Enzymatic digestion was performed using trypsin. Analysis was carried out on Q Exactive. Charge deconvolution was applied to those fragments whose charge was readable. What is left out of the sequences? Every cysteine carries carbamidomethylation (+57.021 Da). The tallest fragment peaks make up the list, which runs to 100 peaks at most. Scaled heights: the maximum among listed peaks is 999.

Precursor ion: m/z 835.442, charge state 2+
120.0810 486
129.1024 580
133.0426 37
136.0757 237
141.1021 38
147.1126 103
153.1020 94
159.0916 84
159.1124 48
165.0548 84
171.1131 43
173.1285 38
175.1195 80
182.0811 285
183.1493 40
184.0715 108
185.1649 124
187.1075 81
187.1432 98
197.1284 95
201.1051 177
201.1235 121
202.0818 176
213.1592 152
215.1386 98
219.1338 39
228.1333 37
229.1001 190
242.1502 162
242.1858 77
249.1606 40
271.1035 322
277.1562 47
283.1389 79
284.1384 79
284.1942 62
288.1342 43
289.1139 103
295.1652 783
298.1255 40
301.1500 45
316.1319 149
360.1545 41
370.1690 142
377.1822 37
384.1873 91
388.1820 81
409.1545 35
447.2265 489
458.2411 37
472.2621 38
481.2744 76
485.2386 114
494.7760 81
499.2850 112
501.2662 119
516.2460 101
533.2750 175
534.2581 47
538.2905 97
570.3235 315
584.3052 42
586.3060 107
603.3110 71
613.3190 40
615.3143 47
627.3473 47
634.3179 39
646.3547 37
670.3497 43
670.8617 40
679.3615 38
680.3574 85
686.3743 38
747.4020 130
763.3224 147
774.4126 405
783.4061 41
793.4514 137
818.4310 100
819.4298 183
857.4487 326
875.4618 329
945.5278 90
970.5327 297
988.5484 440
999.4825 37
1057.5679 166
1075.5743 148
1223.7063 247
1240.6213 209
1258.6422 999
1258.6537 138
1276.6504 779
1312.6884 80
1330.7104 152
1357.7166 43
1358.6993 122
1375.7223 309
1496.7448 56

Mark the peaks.
182.08 y1
295.17 y2
242.15 b3
499.29 b5
570.32 b6
627.35 b7
774.41 b8
875.46 b9
988.55 b10
494.78 b10(2+)
1075.57 b11
538.29 b11(2+)
1276.65 b13
1375.72 b14
277.16 y2-H2O
857.45 b9-H2O
970.53 b10-H2O
1057.57 b11-H2O
586.31 b12-H2O(2+)
1258.64 b13-H2O
1357.72 b14-H2O
1358.70 b14-NH3
679.36 b14-H2O(2+)
159.11 SV-CO internal
173.13 LS-CO internal
184.07 SN-H2O internal
185.16 VL-CO internal
187.11 SV internal
187.14 TL-CO internal
197.13 TL-H2O internal
201.12 LS internal
202.08 SN internal
213.16 VL internal
215.14 TL internal
242.19 LK internal
271.10 SNS-H2O internal
283.14 NSV-H2O internal
289.11 SNS internal
301.15 NSV internal
377.18 AGFT internal
388.18 SNSV internal
120.08 imm. F
136.08 imm. Y

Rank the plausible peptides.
{"GALKEAGFTLSNSVLY": "almost certain, 99%"}

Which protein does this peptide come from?
Uncharacterized protein (NEMVEDRAFT_v1g243450, A7S7W7), residues 606 to 621.

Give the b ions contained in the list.
b3, b5, b6, b7, b8, b9, b10, b11, b13 and b14.

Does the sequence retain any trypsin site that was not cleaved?
Yes, 1; the enzyme did not cut after K4.

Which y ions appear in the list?
y1 and y2.